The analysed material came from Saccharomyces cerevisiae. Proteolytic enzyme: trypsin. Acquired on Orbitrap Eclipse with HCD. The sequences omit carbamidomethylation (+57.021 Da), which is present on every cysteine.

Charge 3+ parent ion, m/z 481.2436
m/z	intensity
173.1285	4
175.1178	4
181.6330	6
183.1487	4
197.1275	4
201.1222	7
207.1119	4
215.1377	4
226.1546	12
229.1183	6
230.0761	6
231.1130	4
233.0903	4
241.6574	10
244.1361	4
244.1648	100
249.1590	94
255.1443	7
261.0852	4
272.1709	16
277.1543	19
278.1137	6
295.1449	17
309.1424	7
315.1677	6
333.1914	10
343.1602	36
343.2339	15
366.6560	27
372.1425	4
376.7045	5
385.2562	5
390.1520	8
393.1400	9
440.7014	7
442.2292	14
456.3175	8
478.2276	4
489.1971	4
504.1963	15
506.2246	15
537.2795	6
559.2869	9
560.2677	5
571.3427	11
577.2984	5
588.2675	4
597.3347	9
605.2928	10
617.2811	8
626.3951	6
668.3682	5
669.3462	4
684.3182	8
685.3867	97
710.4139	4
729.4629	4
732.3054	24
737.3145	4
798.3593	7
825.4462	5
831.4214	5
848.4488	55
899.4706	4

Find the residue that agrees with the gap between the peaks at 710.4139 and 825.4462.
That is a gap of 115.0323, so it matches aspartate (D) (residue mass 115.0269).

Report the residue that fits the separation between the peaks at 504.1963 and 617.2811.
The gap equals 113.0848 and corresponds to leucine or isoleucine (L/I), which has a residue mass of 113.0841.

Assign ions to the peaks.
175.1178 [y1+ +R] | 272.1709 [y2+ +P] | 385.2562 [y3+ +L] | 241.6574 [y4++ +P] | 597.3347 [y5+ +D] | 710.4139 [y6+ +I] | 825.4462 [y7+ +D] | 390.1520 [b3+ +DHH] | 504.1963 [b4+ +N] | 617.2811 [b5+ +I] | 309.1424 [b5++] | 732.3054 [b6+ +D] | 366.6560 [b6++] | 255.1443 [y2-NH3+] | 372.1425 [b3-H2O+]

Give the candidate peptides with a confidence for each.
DHHNIDIDPLPR (secure)

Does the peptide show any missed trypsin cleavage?
No missed sites.